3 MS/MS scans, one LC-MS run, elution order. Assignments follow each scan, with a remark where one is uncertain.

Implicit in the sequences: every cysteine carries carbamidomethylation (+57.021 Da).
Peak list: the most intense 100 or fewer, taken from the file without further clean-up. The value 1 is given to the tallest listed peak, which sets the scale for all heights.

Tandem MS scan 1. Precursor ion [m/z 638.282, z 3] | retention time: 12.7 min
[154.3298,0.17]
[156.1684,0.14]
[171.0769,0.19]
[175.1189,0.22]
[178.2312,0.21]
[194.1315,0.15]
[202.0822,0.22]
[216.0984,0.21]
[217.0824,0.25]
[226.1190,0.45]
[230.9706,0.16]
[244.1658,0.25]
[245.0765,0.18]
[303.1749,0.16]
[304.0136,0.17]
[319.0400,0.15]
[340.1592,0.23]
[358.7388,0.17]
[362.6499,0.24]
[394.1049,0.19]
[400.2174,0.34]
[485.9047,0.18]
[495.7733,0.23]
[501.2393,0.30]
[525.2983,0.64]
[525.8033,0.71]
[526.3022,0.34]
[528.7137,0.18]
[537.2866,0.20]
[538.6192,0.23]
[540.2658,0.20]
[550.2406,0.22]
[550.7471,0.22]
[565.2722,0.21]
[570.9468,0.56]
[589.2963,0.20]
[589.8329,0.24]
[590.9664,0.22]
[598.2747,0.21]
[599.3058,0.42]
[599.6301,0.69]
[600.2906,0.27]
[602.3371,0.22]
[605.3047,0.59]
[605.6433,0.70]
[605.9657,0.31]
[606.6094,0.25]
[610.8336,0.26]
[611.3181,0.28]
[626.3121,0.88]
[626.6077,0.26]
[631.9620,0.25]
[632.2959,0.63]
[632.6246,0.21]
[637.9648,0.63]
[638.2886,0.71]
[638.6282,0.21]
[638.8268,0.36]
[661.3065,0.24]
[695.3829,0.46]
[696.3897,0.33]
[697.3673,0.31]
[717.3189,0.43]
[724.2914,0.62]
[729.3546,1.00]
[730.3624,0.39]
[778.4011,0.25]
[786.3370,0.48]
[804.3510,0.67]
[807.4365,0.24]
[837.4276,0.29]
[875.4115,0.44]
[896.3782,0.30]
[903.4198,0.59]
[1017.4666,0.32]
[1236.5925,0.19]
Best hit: SREQSESVNTAPESPS[Phospho]K
Match confidence: moderate
Other possibilities: SREQSESVNTAPES[Phospho]PSK - very weak
The site of the modification is ambiguous.
Organism: Mus musculus
What each peak is for the first candidate:
y6²⁺	362.6499
y4-H3PO4	400.2174
b4	501.2393
y6-H3PO4	626.3121
b6	717.3189
y6	724.2914
b7-H2O	786.3370
b7	804.3510
y8	896.3782
b8	903.4198
b9	1017.4666

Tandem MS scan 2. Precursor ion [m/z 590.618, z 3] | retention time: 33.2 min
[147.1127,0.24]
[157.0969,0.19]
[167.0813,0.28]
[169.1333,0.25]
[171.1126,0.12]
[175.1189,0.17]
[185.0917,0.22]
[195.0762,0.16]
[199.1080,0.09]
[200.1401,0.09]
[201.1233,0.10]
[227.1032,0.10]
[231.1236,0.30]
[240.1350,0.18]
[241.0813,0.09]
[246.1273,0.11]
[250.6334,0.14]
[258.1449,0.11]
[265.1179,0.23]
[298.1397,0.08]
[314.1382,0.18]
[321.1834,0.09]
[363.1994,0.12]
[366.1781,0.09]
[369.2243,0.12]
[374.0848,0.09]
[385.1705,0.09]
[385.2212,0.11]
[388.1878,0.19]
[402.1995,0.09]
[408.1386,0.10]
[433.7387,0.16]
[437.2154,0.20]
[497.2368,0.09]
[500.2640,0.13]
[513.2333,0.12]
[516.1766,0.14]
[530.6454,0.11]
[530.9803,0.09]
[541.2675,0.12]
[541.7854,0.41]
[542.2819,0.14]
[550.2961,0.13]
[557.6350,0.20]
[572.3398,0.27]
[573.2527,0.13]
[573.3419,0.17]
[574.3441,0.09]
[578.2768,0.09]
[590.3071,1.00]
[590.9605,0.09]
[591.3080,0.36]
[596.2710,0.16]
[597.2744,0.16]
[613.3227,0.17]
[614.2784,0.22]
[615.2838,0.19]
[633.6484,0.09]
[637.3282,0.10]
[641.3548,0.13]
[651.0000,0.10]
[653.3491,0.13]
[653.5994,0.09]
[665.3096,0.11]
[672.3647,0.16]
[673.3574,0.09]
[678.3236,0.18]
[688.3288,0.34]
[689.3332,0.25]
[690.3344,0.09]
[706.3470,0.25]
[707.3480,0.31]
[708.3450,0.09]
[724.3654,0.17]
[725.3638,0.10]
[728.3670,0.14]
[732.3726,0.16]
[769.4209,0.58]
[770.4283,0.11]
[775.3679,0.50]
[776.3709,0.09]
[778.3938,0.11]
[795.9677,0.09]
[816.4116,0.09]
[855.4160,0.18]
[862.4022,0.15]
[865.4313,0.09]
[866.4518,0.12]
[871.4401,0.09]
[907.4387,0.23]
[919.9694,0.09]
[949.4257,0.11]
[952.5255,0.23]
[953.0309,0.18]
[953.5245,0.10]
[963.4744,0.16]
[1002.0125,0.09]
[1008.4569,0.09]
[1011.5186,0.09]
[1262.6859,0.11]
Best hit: LDHALSSPSSPCEEIK
Match confidence: strong
Organism: Mus musculus
What each peak is:
y1	147.1127
a2	201.1233
b3	366.1781
y6²⁺	388.1878
b8-H2O²⁺	402.1995
b4	437.2154
y4-H2O	500.2640
b5	550.2961
b6	637.3282
y5	678.3236
b7-H2O	706.3470
b7	724.3654
b7+i	725.3638
y6	775.3679
y6+i	776.3709
y7	862.4022
y8	949.4257

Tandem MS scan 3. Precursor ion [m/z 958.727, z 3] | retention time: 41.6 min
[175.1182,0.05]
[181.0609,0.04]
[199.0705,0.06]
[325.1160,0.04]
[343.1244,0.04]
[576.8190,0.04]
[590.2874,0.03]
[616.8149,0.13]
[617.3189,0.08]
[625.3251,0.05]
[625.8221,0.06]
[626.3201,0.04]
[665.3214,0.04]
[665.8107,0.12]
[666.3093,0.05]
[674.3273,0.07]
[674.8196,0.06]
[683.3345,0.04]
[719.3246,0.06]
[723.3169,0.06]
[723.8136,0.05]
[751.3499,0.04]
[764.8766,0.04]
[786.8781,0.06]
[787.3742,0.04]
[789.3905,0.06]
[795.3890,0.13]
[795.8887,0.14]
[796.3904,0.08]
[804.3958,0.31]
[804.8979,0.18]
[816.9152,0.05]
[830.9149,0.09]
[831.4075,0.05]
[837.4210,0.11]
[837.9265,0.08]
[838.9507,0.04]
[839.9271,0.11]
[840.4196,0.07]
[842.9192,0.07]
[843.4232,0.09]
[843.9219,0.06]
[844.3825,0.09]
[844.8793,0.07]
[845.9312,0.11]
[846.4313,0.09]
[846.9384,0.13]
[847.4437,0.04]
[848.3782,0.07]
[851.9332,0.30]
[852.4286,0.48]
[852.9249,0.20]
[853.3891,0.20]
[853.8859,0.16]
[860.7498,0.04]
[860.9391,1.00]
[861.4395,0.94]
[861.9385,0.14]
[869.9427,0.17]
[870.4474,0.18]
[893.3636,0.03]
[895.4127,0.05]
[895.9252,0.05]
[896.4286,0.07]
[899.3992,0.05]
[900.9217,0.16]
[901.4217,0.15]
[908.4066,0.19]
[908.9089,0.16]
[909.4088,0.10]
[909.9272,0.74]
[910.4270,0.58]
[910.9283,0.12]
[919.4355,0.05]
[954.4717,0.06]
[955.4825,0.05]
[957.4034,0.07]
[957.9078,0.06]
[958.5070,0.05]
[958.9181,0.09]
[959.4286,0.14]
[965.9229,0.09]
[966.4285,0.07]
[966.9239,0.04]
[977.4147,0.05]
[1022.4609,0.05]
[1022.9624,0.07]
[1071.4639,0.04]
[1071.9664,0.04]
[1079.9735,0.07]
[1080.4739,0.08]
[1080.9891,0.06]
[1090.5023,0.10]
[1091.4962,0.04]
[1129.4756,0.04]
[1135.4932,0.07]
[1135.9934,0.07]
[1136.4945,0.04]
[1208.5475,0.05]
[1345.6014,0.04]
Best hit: ESGSEQDLDGAGERAS[Phospho]DLEEEENATR
Match confidence: very strong
Organism: Mus musculus
What each peak is:
y1	175.1182
b2-H2O	199.0705
b4-H2O	343.1244
y5	590.2874
y6	719.3246
y13-H3PO4²⁺	751.3499
y15-H3PO4²⁺	844.3825
y15-H3PO4²⁺+i	844.8793
y7	848.3782
y15²⁺	893.3636
y17-H3PO4²⁺	908.4066
y17-H3PO4²⁺+i	908.9089
y17-H3PO4²⁺+2i	909.4088
y18-H3PO4²⁺	965.9229
y18-H3PO4²⁺+i	966.4285
y18-H3PO4²⁺+2i	966.9239
y8	977.4147
y19-H3PO4²⁺	1022.4609
y19-H3PO4²⁺+i	1022.9624
y19²⁺	1071.4639
y19²⁺+i	1071.9664
y20-H3PO4²⁺	1079.9735
y20-H3PO4²⁺+i	1080.4739
y9	1090.5023
y9+i	1091.4962
y22-H3PO4²⁺	1208.5475
y12-H3PO4	1345.6014

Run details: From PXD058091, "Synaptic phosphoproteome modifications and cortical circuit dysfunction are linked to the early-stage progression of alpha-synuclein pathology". The sample is from Mus musculus. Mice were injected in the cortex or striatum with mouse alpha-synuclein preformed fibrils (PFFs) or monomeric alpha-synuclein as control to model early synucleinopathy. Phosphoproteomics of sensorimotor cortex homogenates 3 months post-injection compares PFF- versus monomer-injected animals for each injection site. The sample: strain: C57; material: sensorimotor cortex homogenate; treatment: alpha-synuclein preformed fibrils; time: 3 months post-injection; extract: phosphopeptide enrichment (PolyMAC). The proteins underwent trypsin digestion. Precursors were fragmented using HCD; instrument: Orbitrap Fusion Lumos.